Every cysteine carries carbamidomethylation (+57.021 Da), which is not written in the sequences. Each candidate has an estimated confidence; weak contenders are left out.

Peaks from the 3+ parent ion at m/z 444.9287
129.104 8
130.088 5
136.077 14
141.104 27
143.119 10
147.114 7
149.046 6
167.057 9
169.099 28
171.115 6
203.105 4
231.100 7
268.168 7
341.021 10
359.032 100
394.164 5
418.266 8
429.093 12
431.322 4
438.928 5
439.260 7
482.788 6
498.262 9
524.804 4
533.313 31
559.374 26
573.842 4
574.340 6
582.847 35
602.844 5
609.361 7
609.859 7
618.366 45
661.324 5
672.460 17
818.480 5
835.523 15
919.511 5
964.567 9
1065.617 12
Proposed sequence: PAVTEYIQRKK
Estimated confidence: 99%
Modified residues: none
Formula: C60H101N17O17
Calculated monoisotopic mass: 1331.7561 Da
Protein's organism: Homo sapiens
Order taken from the database: Q8-K10
Fragment assignments: 129.10: y(1)-18, 130.09: y(1)-17, 136.08: Y immonium, 141.10: a(2), 143.12: internal AV-28, 147.11: y(1), 169.10: b(2), 171.12: internal AV, 203.11: internal TE-28, 231.10: internal TE, 268.17: b(3), 394.16: internal TEY, 418.27: y(6)^2, 438.93: parent-18^3, 439.26: parent-17^3, 482.79: y(7)^2, 498.26: b(5), 524.80: y(8)-17^2, 533.31: y(8)^2, 559.37: y(4), 573.84: y(9)-18^2, 574.34: y(9)-18^2+i, 582.85: y(9)^2, 609.36: y(10)-18^2, 609.86: y(10)-17^2, 618.37: y(10)^2, 661.32: b(6), 672.46: y(5), 835.52: y(6), 964.57: y(7), 1065.62: y(8)

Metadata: The material is from Homo sapiens. Tandem mass spectra were obtained by HCD.